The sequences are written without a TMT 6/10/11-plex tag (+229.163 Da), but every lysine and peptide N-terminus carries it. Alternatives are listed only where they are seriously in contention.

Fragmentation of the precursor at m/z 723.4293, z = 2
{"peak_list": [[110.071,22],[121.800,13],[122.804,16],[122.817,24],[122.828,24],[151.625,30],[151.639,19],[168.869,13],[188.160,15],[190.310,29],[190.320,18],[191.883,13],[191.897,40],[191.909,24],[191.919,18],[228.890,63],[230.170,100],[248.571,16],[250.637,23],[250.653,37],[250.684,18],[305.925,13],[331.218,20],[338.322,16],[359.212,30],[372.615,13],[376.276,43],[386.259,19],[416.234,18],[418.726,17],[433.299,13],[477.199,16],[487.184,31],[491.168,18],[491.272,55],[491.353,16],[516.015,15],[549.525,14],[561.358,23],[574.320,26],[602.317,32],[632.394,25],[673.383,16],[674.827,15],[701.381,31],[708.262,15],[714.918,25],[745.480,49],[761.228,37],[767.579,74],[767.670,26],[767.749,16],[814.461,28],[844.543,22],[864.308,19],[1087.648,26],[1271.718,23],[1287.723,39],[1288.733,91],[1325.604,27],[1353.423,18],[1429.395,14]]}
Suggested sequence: EGWVLANAK
Match probability: 0.99
Share of listed intensity explained: 31%
Cleavages seen: 7 of 8
Protein match: Adenosylcobalamin-dependent ribonucleoside-triphosphate reductase (nrdJ, A0AB74IA77)
Species: Lacticaseibacillus rhamnosus
Ion assignments: y1 376.276; y3 561.358; y4 632.394; y5 745.480; y6 844.543; y8 1087.648; b1 359.212; b2 416.234; b3 602.317; b4 701.381; b5 814.461; a1 331.218; a3 574.320; a4 673.383; prec-NH3 2+ 714.918; cleaved tag 230.170

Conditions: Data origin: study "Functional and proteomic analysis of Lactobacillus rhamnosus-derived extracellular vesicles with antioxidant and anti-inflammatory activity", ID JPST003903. Species sampled: Lacticaseibacillus rhamnosus. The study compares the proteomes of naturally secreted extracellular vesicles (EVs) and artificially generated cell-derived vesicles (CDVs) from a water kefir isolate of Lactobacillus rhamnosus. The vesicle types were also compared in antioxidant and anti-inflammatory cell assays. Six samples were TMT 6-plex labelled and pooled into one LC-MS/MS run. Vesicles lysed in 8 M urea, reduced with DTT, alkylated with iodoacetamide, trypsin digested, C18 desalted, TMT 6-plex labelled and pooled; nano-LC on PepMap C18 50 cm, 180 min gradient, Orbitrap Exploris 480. Sample conditions: strain: BS-Pro-8 (KCTC 15876BP); material: bacterial vesicles (extracellular vesicles and cell-derived vesicles, pooled); method: TMT 6-plex, nano-LC C18, Orbitrap Exploris 480; tmt channels: extracellular vesicles and cell-derived vesicles. The enzyme used for digestion was trypsin. Fragmentation: HCD.